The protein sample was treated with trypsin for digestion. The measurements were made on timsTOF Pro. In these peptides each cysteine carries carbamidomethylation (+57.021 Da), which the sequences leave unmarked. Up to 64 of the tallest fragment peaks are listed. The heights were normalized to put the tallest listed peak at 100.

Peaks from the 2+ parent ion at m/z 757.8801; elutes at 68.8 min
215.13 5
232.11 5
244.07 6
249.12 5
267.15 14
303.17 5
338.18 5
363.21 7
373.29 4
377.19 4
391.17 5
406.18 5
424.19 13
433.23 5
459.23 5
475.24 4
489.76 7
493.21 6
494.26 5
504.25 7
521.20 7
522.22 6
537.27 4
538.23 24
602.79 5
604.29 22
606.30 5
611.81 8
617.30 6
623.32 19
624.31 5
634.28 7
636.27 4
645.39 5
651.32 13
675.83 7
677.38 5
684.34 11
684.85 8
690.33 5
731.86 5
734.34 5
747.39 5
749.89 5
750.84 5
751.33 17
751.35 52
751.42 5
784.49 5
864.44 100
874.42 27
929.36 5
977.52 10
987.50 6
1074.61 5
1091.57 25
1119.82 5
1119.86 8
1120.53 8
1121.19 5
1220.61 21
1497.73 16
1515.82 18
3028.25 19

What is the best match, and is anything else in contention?
* FFENIIFEHYR, 99%

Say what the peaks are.
y6 864.44, y5 751.35, y8 1091.57, b4 538.23, y4 604.29, y9 1220.61, a5 623.32, a2 267.15, b5 651.32, b3 424.19, y10^2 684.34, y7 977.52, int. FENI 504.25, b4-NH3 521.20, y10-NH3^2 675.83, b5-NH3 634.28, y2 338.18, b3-H2O 406.18, y3 475.24

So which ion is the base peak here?
m/z 864.44: y6, the last 6 residues (IFEHYR), charge 1+.